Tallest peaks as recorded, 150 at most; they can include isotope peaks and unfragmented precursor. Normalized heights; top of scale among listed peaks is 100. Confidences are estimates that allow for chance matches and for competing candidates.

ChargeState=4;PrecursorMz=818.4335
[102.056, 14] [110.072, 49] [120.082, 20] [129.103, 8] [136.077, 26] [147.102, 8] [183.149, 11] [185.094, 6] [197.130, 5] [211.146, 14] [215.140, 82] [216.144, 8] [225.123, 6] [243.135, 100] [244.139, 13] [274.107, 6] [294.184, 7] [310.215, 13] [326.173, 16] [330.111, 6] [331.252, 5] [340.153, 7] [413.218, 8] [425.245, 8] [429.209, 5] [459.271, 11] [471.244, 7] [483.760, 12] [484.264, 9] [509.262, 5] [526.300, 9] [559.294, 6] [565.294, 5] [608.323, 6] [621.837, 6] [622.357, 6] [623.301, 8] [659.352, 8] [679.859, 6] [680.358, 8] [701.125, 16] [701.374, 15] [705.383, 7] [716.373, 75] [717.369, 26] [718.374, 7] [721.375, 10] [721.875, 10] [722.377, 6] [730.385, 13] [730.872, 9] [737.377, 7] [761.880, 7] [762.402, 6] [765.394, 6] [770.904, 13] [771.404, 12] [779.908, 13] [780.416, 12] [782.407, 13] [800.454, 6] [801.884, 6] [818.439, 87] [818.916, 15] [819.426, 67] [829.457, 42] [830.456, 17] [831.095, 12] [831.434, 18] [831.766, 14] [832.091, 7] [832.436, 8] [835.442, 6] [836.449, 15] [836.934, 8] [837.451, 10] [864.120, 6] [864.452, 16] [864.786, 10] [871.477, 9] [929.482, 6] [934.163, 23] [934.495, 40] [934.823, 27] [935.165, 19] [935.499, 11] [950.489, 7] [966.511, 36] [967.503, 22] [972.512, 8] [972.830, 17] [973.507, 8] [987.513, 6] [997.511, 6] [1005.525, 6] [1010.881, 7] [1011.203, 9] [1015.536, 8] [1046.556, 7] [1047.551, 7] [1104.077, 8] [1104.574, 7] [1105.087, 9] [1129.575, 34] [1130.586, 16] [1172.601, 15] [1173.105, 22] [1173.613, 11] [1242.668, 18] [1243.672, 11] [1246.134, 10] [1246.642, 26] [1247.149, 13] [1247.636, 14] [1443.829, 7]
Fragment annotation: y4 at 459.271; y6 at 659.352; y7 at 716.373; y8 at 829.457; y9 at 966.511; y9 2+ at 483.760; y10 at 1129.575; y10 2+ at 565.294; y11 at 1242.668; y11 2+ at 621.837; y16 2+ at 871.477; y19 2+ at 1046.556; y20 2+ at 1104.077; y21 2+ at 1172.601; y22 2+ at 1246.134; y22 3+ at 831.095; y23 3+ at 864.120; y25 3+ at 934.163; y26 3+ at 972.512; b2 at 243.135; b4 at 471.244; b13 2+ at 765.394; b2-H2O at 225.123; a2 at 215.140; p 4+ at 818.439; internal PL-CO at 183.149; internal PL at 211.146; internal PLV at 310.215; internal IDP at 326.173; internal DPLV at 425.245; imm(E) at 102.056; imm(H) at 110.072; imm(F) at 120.082; imm(Y) at 136.077; a2 isotope at 216.144; b2 isotope at 244.139; y9 2+ isotope at 484.264; y8 isotope at 830.456; y22 3+ isotope at 831.434; y22 3+ 2nd isotope at 831.766; y23 3+ isotope at 864.452; y23 3+ 2nd isotope at 864.786; y25 3+ isotope at 934.495; y25 3+ 2nd isotope at 934.823; y25 3+ 3rd isotope at 935.165; y20 2+ isotope at 1104.574; y10 isotope at 1130.586; y21 2+ isotope at 1173.105; y21 2+ 2nd isotope at 1173.613; y11 isotope at 1243.672; y22 2+ isotope at 1246.642; y22 2+ 2nd isotope at 1247.149
Sequence: LEIDPLVFHDVNHGELTVIYHLGAELGNR, probability 99%
Modifications: none
Mass error: +6.6 ppm
Cleavages seen: 16 of 28
Source protein: MIOREX complex component 3 (MRX3, P38172)
Protein positions: 117-145
Species: Saccharomyces cerevisiae
Order not shown by the fragments: L1-E2, P5-L6, V11-H13, G14-V18, A24-E25, L26-R29

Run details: Organism(s): Saccharomyces cerevisiae. Experimental condition: material: mitochondria; genotype: fmp40 deletion; method: Orbitrap Exploris 480, DDA positive mode. The peptides result from digestion with trypsin. Spectra were acquired by HCD fragmentation.